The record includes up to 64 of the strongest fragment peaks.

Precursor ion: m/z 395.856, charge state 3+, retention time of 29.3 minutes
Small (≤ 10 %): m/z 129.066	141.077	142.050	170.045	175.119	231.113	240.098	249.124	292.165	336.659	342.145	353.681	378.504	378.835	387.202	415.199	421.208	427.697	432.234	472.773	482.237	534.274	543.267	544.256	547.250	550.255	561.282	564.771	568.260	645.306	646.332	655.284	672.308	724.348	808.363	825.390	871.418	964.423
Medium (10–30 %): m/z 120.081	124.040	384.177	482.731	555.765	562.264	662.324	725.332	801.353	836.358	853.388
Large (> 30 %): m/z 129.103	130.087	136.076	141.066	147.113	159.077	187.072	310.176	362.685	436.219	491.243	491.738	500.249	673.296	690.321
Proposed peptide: GEQFREEYK
P(correct): 0.99
Alternative assignments: -
PTMs: none; Elemental formula: C52H76N14O18; Calculated monoisotopic mass: 1184.5462 Da; Explained intensity: 64%; Bonds covered: 7 of 8; Protein match: Guanylate cyclase soluble subunit beta-1 (GUCY1B1, Q02153); Protein positions: 356-364; Protein's organism: Homo sapiens; Residues whose order the peaks leave open: none
Marked peaks: imm F 120.081, y1-H2O+ 129.103, y1-NH3+ 130.087, imm Y 136.076, y1+ 147.113, a2+ 159.077, b2+ 187.072, y2-H2O+ 292.165, y2+ 310.176, y5-H2O++ 353.681, y5++ 362.685, y3-H2O+ 421.208, int(QFR) 432.234, y6++ 436.219, y7-H2O++ 491.243, y7-NH3++ 491.738, y7++ 500.249, y4-H2O+ 550.255, y8-H2O++ 555.765, int(EQFR) 561.282, int(FREE) 562.264, y8++ 564.771, y4+ 568.260

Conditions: Derived from Homo sapiens. Fragmentation = HCD.